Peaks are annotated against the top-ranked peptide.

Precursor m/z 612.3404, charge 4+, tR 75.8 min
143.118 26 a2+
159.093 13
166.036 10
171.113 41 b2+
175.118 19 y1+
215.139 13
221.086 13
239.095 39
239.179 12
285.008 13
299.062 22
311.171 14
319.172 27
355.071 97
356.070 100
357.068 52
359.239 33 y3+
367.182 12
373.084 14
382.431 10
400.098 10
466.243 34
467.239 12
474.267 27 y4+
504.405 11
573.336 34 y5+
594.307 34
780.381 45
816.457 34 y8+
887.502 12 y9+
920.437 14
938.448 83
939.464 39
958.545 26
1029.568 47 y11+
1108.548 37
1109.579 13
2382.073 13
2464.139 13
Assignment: LGLGDAALIKDNHVAAAGSVVDALR, 90%
Mods: none | Elemental formula: C106H180N32O34 | Calculated mass: 2445.3340 Da | Matched intensity: 24% | Bond coverage: 8 of 24 | Protein match: Nicotinate-nucleotide pyrophosphorylase [carboxylating] (nadC, P9WJJ7) | Organism: Mycobacterium tuberculosis | Order not fixed by the main ion series: L1-G2, L3-V14, G18-V20, A23-L24

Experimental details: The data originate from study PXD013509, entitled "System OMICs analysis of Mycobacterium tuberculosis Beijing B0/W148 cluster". In terms of species, the sample is from Mycobacterium tuberculosis. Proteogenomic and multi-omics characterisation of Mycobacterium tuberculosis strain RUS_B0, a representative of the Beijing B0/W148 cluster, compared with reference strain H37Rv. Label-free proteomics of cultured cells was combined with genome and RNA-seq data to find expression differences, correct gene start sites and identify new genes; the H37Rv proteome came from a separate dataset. Sample conditions: material: cells; medium: Middlebrook 7H9 with OADC; extract: whole-cell lysate, in-gel trypsin digest. The proteins underwent trypsin digestion. The peptides were measured on Q Exactive.